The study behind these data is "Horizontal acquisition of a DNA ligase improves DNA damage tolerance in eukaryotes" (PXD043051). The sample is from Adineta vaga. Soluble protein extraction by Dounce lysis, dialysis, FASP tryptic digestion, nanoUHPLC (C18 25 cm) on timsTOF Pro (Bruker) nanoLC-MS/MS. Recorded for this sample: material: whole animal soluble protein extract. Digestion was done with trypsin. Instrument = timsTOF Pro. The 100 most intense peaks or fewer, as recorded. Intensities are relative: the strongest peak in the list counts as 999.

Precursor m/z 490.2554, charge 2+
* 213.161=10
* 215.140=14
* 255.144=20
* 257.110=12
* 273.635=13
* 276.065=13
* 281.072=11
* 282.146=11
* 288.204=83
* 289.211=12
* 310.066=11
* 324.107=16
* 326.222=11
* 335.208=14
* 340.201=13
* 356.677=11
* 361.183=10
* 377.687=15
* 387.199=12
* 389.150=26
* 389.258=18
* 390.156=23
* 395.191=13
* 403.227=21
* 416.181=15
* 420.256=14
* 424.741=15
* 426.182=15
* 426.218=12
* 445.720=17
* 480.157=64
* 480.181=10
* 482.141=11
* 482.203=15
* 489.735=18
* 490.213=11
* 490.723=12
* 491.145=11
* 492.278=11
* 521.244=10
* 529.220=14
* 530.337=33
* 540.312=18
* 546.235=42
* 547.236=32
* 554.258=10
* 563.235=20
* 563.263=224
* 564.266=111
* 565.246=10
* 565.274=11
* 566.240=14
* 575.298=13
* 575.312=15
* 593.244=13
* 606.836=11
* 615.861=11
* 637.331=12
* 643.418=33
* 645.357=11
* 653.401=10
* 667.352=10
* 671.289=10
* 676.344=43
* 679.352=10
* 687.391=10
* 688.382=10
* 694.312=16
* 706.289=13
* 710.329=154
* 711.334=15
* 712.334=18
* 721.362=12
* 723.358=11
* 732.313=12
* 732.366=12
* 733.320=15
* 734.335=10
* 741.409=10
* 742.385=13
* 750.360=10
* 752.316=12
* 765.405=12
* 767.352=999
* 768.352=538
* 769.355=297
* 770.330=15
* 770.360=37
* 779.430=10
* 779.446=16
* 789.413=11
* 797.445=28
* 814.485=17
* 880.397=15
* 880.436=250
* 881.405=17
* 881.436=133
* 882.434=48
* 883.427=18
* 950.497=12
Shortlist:
#1 VLGFC[+57.0215]DLR | very strong
Calculated mass: 978.4957 Da
Precursor error: +0.6 ppm
Share of listed intensity explained: 74%
Backbone bonds with an ion: 6 of 7
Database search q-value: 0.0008
Order not fixed by the main ion series: L7-R8
Identified fragments: 213.161 b2 | 276.065 internal-C[+57.0215]D | 288.204 y2 | 289.211 y2 isotope | 389.150 internal-C[+57.0215]DL | 403.227 y3 | 480.157 internal-GFC[+57.0215]D | 546.235 y4-NH3 | 547.236 y4-NH3 isotope | 563.263 y4 | 564.266 y4 isotope | 565.274 y4 2nd isotope | 710.329 y5 | 711.334 y5 isotope | 767.352 y6 | 768.352 y6 isotope | 769.355 y6 2nd isotope | 770.360 y6 3rd isotope | 880.436 y7 | 881.436 y7 isotope | 882.434 y7 2nd isotope